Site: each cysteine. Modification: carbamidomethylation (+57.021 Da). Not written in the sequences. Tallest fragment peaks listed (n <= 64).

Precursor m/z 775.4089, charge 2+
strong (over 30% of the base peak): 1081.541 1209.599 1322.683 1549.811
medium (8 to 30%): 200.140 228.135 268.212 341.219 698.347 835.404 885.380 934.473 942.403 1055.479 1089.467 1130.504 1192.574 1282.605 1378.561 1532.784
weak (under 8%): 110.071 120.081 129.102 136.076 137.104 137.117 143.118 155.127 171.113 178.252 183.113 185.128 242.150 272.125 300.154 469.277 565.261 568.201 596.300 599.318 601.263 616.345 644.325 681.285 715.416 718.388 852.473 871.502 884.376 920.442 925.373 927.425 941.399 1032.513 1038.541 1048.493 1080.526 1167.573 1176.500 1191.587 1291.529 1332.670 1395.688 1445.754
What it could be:
1. IGGISGIFKSHDYR 60%
Precursor neutral mass: 1548.803 Da
Interpreted peaks: immonium H 110.071; immonium F 120.081; immonium Y 136.076; a2 143.118; b2 171.113; a3 200.140; b3 228.135; b4 341.219; y10-H2O 2+ 596.300; y10-H2O 1191.587; y10-NH3 1192.574; y10 1209.599; y11 1322.683; precursor 1549.811

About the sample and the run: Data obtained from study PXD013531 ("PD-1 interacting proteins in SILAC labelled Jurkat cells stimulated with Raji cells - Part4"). The sample was sourced from Homo sapiens. Recorded for this sample: strain: Jurkat T cells with heavy-labelled Raji B cells; material: PD-1-OST affinity-purified complexes from cell lysate; extract: Strep-Tactin affinity purification. Proteolysis: trypsin. The mass spectrometer used for acquisition was Orbitrap Fusion Lumos. Where isotope peaks gave a fragment's charge, it was converted to its singly charged m/z.